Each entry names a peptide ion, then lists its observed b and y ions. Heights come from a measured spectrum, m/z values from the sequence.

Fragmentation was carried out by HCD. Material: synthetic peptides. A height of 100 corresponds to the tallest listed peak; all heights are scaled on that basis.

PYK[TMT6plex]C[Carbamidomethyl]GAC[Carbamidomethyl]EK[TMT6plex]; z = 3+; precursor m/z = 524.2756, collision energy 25
  655.852/100 y(7) 2+
  665.349/94 y(3)
  376.276/72 y(1)
  453.739/72 b(6) 2+
  737.383/64 y(8) 2+
  505.318/59 y(2)
  533.754/38 b(7) 2+
  736.386/38 y(4)
  618.381/34 b(3)
  598.276/32 b(8) 2+
  309.694/31 b(3) 2+
  389.710/31 b(4) 2+
  477.223/29 y(6) 2+
  793.408/28 y(5)
  333.178/26 y(3) 2+
  418.220/24 b(5) 2+
  261.123/20 b(2)

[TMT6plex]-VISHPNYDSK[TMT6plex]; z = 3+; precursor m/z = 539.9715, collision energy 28
  476.750/100 y(6) 2+
  666.414/50 b(4)
  578.335/25 y(3)
  439.258/21 b(6) 2+
  463.308/21 y(2)
  741.398/21 y(4)
  529.355/17 b(3)
  333.710/8 b(4) 2+
  520.790/8 b(7) 2+
  855.441/8 y(5)
  376.276/4 y(1)

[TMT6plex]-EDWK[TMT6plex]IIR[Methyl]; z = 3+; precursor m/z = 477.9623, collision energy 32
  189.135/100 y(1)
  479.824/85 y(5) 2+
  565.834/41 b(5) 2+
  474.240/38 b(2)
  509.292/38 b(4) 2+
  622.376/34 b(6) 2+
  537.337/9 y(6) 2+
  359.213/6 b(1)
  386.784/4 y(4) 2+
  302.219/3 y(2)
  415.303/3 y(3)

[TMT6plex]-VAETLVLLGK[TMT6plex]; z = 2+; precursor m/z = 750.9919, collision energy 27
  433.297/100 y(2)
  329.239/68 b(1)
  842.518/60 b(6)
  659.465/58 y(4)
  743.450/56 b(5)
  546.381/55 y(3)
  758.534/54 y(5)
  955.603/42 b(7)
  1068.687/40 b(8)
  529.318/39 b(3)
  376.276/37 y(1)
  1172.745/32 y(9)
  972.665/26 y(7)
  400.276/24 b(2)
  630.366/24 b(4)
  871.618/17 y(6)
  1125.708/11 b(9)
  1101.708/10 y(8)

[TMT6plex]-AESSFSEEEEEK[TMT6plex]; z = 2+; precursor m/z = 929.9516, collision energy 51
  430.250/100 b(2)
  301.207/98 b(1)
  517.282/56 b(3)
  604.314/43 b(4)
  376.276/29 y(1)
  751.382/14 b(5)
  838.414/13 b(6)
  505.318/10 y(2)
  634.361/5 y(3)
  967.457/5 b(7)
  763.404/3 y(4)

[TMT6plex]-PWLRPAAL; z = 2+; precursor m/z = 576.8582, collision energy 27
  391.747/100 b(4) 2+
  511.311/67 b(7) 2+
  371.229/40 y(4)
  513.302/19 b(2)
  203.139/18 y(2)
  782.487/18 b(4)
  475.792/14 b(6) 2+
  132.102/13 y(1)
  626.386/13 b(3)
  527.330/11 y(5)
  640.414/11 y(6)
  826.493/10 y(7)

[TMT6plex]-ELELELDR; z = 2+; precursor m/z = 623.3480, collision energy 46
  175.119/100 y(1)
  601.339/80 b(3)
  359.213/48 b(1)
  472.297/32 b(2)
  714.424/20 b(4)
  403.230/16 y(3)
  645.357/12 y(5)
  843.466/11 b(5)
  290.146/7 y(2)
  887.483/7 y(7)
  532.273/3 y(4)
  774.399/3 y(6)

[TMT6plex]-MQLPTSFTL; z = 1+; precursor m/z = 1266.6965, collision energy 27
  602.353/100 b(3)
  489.269/36 b(2)
  1034.554/21 b(7)
  665.350/18 y(6)
  1135.602/18 b(8)
  887.486/16 b(6)
  800.454/11 b(5)
  361.211/7 b(1)
  778.435/6 y(7)
  906.493/4 y(8)
  699.406/3 b(4)

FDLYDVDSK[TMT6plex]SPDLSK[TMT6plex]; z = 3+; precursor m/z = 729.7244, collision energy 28
  717.914/100 y(9) 2+
  824.962/100 y(11) 2+
  788.472/58 y(5)
  767.448/52 y(10) 2+
  906.493/49 y(12) 2+
  660.400/47 y(8) 2+
  376.187/37 b(3)
  263.103/32 b(2)
  875.504/32 y(6)
  463.308/21 y(2)
  576.392/21 y(3)
  394.739/20 y(5) 2+
  376.276/15 y(1)
  616.884/15 y(7) 2+
  654.277/11 b(5)
  963.035/9 y(13) 2+
  539.250/5 b(4)
  700.351/5 b(10) 2+
  1020.549/5 y(14) 2+
  868.372/4 b(7)
  438.255/3 y(6) 2+
  753.345/3 b(6)

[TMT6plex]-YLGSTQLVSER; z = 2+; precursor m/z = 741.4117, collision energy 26
  976.506/100 y(9)
  393.234/83 b(1)
  1089.590/77 y(10)
  175.119/75 y(1)
  506.318/66 b(2)
  1307.704/44 b(10)
  1091.630/43 b(8)
  992.561/35 b(7)
  563.339/18 b(3)
  919.484/16 y(8)
  391.194/15 y(3)
  832.452/14 y(7)
  650.371/12 b(4)
  1178.662/9 b(9)
  490.262/8 y(4)
  751.419/8 b(5)
  731.405/6 y(6)
  304.162/5 y(2)

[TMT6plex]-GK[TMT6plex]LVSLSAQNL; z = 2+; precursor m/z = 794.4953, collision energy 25
  671.927/100 b(9) 2+
  728.948/94 b(10) 2+
  607.897/27 b(8) 2+
  572.379/20 b(7) 2+
  528.863/17 b(6) 2+
  856.602/11 b(4)
  246.145/10 y(2)
  1214.787/10 b(8)
  374.203/8 y(3)
  1056.718/8 b(6)
  1143.750/8 b(7)
  943.634/6 b(5)
  1342.846/6 b(9)
  472.321/4 b(5) 2+
  757.534/4 b(3)
  445.241/3 y(4)
  532.273/3 y(5)
  732.389/3 y(7)
  645.357/2 y(6)
  132.102/1 y(1)
  644.450/1 b(2)

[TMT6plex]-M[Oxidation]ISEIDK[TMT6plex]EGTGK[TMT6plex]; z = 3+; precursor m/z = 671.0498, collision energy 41
  539.337/100 y(6) 2+
  591.366/50 y(4)
  433.297/26 y(2)
  761.430/25 y(10) 2+
  720.409/23 y(5)
  817.972/18 y(11) 2+
  653.393/16 y(8) 2+
  717.914/15 y(9) 2+
  377.206/14 b(1)
  376.276/13 y(1)
  534.345/12 y(3)
  596.851/12 y(7) 2+
  1635.866/10 b(11)
  1077.667/5 y(6)
  1192.694/4 y(7)
  1477.797/4 b(9)
  706.364/3 b(4)
  934.475/3 b(6)
  490.290/2 b(2)
  739.402/2 b(9) 2+
  819.448/2 b(5)
  1305.778/2 y(8)
  577.322/1 b(3)
  646.370/1 b(7) 2+
  710.892/1 b(8) 2+

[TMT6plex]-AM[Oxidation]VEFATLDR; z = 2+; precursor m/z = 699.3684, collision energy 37
  175.119/100 y(1)
  301.207/32 b(1)
  722.383/23 y(6)
  950.494/17 y(8)
  676.354/11 b(4)
  851.426/9 y(7)
  403.230/7 y(3)
  290.146/6 y(2)
  448.243/6 b(2)
  575.315/6 y(5)
  823.422/6 b(5)
  504.278/4 y(4)
  894.459/4 b(6)
  547.311/3 b(3)
  995.507/3 b(7)

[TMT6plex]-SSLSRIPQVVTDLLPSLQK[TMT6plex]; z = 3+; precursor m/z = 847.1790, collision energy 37
  756.933/100 b(12) 2+
  801.503/72 y(5)
  813.475/45 b(13) 2+
  870.017/26 b(14) 2+
  376.276/24 y(1)
  401.255/15 y(5) 2+
  504.334/14 y(2)
  648.896/11 b(10) 2+
  704.450/11 y(4)
  599.361/9 b(9) 2+
  914.587/9 y(6)
  617.418/8 y(3)
  1027.671/8 y(7)
  380.729/7 b(5) 2+
  549.827/7 b(8) 2+
  699.419/7 b(11) 2+
  918.543/7 b(15) 2+
  1512.858/7 b(12)
  1243.746/4 y(9)
  317.202/3 b(1)
  873.536/3 b(6)
  962.059/3 b(16) 2+
  1082.631/3 b(18) 2+
  1142.698/3 y(8)
  1296.784/3 b(10)
  1625.942/3 b(13)
  760.451/1 b(5)
  1018.601/1 b(17) 2+
  1197.715/1 b(9)
  1342.814/1 y(10)